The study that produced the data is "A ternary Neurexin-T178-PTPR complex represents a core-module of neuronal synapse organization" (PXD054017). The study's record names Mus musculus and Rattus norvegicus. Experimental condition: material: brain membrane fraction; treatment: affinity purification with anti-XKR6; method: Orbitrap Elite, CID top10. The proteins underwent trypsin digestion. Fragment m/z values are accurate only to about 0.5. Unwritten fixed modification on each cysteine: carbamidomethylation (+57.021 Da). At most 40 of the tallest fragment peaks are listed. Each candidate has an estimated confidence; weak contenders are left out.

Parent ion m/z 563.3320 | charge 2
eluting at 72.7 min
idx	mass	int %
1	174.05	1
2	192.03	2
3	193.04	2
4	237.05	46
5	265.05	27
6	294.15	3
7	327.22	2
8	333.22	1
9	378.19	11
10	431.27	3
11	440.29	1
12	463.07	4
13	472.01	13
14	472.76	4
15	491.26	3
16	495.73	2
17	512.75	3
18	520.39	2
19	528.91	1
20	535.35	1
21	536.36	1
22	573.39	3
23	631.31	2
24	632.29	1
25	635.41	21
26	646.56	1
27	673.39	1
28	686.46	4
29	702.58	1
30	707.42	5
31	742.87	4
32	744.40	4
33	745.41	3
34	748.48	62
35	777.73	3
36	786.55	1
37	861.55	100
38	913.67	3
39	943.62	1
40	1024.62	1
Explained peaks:
  294.15 y2
  635.41 y5
  748.48 y6
  861.55 y7
  431.27 y7^2
  512.75 y8^2
  265.05 b2
  378.19 b3
  491.26 b4
  237.05 a2
Proposed peptide: TYIIS[Formyl]ILFK [0.90]
Modified residues: formylation on S5
Mass error: +1.2 ppm
Share of listed intensity explained: 78%
Bond coverage: 5 of 8